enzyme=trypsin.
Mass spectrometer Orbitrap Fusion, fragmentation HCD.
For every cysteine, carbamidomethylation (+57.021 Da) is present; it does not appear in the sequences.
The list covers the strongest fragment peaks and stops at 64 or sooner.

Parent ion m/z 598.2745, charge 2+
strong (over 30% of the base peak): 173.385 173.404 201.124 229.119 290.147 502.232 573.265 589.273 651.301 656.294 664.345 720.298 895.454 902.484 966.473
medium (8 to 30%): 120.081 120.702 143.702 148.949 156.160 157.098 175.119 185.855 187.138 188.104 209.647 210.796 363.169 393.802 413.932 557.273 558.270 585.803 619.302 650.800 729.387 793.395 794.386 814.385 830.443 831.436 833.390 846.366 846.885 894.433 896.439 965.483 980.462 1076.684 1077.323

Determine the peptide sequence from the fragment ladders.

The neutral mass is 1194.534 Da for the 2+ precursor at m/z 598.2745.

In the y series, reading runs from the C-terminus and begins at water plus a proton (19.018):
y1 175.119: +156.101 = R
y2 290.147: +115.028 = D
y4 502.232: +212.085 = possibly D + P
y5 573.265: +71.033 = A
y6 720.298: +147.033 = M(+15.99)
y7 833.390: +113.092 = L/I
y8 980.462: +147.072 = F
Taking the last y ion from MH+ leaves 215.08 = possibly N + T, or Q + S

Result: (215.08 Da)FLM[Oxidation]A(212.085 Da)DR, incomplete where a mass is shown. I and L are not distinguished.

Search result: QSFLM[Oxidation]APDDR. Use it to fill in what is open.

215.08 = QS (calculated 215.091)
212.085 = PD (calculated 212.080)
The peptide's calculated mass is 1194.534 Da.

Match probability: 0.99
Explained peaks: 589.273 = parent-H2O++, 290.147 = y2+, 573.265 = y5+, 502.232 = y4+, 720.298 = y6+, 980.462 = y8+, 175.119 = y1+, 833.390 = y7+, 120.081 = imm F, 363.169 = b3+, 188.104 = a2+